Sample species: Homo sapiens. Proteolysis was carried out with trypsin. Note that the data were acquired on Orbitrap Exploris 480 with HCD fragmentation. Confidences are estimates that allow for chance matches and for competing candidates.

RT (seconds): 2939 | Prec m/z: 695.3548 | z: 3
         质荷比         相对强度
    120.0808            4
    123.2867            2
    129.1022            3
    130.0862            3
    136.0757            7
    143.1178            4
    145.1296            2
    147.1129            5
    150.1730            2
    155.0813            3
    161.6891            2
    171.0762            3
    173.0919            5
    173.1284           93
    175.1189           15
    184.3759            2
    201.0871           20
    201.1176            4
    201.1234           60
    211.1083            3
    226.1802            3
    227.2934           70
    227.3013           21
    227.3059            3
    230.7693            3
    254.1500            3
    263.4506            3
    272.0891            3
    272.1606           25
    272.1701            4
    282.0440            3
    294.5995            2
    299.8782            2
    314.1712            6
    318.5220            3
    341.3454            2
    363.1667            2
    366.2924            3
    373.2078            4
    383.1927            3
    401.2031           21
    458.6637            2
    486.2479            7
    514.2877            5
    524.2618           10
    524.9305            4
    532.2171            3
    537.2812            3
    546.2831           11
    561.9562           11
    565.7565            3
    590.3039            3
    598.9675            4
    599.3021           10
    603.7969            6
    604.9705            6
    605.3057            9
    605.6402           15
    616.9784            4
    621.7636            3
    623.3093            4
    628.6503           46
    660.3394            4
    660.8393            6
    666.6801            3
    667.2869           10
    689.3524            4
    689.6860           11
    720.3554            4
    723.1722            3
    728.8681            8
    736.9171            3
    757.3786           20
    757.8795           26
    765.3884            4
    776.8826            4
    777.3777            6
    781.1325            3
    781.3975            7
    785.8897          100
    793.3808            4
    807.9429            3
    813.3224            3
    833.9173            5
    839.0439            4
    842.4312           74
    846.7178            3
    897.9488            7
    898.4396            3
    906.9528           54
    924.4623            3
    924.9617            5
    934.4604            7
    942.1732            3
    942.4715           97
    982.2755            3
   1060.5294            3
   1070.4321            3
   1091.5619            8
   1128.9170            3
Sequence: SLAELGGHLDQQVEEFRR
Probability correct: 0.99
Not ruled out: nothing close
Modifications: none
Protein's organism: Homo sapiens
Residues whose order the peaks leave open: S1-L2, Q11-R17
Peak labels:
120.0808: imm. F
173.0919: internal-AE-CO
173.1284: a2
175.1189: y1
201.0871: internal-AE
201.1234: b2
254.1500: b3-H2O
272.1606: b3
314.1712: internal-LAE
373.2078: a4
401.2031: b4
514.2877: b5
537.2812: y8-H2O(2+)
546.2831: y8(2+)
590.3039: y4-NH3
603.7969: y9(2+)
604.9705: y15(3+)
605.3057: y15(3+) isotope
605.6402: y15(3+) 2nd isotope
628.6503: y16(3+)
660.3394: y10(2+)
660.8393: y10(2+) isotope
689.3524: p-H2O(3+)
689.6860: p-NH3(3+)
720.3554: y11-NH3(2+)
728.8681: y11(2+)
757.3786: y12(2+)
757.8795: y12(2+) isotope
765.3884: b8
776.8826: y13-H2O(2+)
777.3777: y13-NH3(2+)
785.8897: y13(2+)
833.9173: y14-NH3(2+)
842.4312: y14(2+)
897.9488: y15-H2O(2+)
898.4396: y15-NH3(2+)
906.9528: y15(2+)
942.4715: y16(2+)
1091.5619: y8